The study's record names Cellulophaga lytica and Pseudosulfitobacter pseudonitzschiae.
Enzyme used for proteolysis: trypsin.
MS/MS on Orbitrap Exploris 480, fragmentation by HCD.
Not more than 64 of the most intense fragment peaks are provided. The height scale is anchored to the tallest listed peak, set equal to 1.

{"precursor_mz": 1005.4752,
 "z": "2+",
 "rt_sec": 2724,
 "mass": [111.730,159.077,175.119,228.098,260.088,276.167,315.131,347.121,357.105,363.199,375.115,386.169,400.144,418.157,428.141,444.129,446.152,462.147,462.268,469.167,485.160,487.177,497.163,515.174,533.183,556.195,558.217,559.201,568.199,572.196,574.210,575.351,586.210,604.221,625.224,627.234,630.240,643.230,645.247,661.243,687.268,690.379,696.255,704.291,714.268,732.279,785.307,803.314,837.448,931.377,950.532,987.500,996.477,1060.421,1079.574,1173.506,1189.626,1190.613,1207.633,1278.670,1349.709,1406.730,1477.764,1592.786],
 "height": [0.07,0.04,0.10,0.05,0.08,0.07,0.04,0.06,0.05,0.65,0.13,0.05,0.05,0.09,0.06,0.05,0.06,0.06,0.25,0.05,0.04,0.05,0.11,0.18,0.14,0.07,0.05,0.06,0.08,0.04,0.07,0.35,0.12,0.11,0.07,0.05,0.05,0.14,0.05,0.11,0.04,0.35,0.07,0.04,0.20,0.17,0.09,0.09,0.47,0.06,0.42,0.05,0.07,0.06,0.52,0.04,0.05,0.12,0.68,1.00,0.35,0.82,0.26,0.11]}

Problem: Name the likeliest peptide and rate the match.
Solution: ASSGDDAGAAQELFDLVSTR
Probability: 0.99

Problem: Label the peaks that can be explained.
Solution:
  159.077 b2
  175.119 y1
  228.098 b3-H2O
  260.088 internal-SGD
  276.167 y2
  315.131 internal-DAGA
  347.121 internal-SSGD
  363.199 y3
  375.115 internal-SGDD
  400.144 b5-H2O
  418.157 b5
  462.268 y4
  515.174 b6-H2O
  533.183 b6
  575.351 y5
  586.210 b7-H2O
  604.221 b7
  643.230 b8-H2O
  661.243 b8
  690.379 y6
  714.268 b9-H2O
  732.279 b9
  785.307 b10-H2O
  803.314 b10
  837.448 y7
  931.377 b11
  950.532 y8
  996.477 precursor-H2O++
  1060.421 b12
  1079.574 y9
  1173.506 b13
  1189.626 y10-H2O
  1190.613 y10-NH3
  1207.633 y10
  1278.670 y11
  1349.709 y12
  1406.730 y13
  1477.764 y14
  1592.786 y15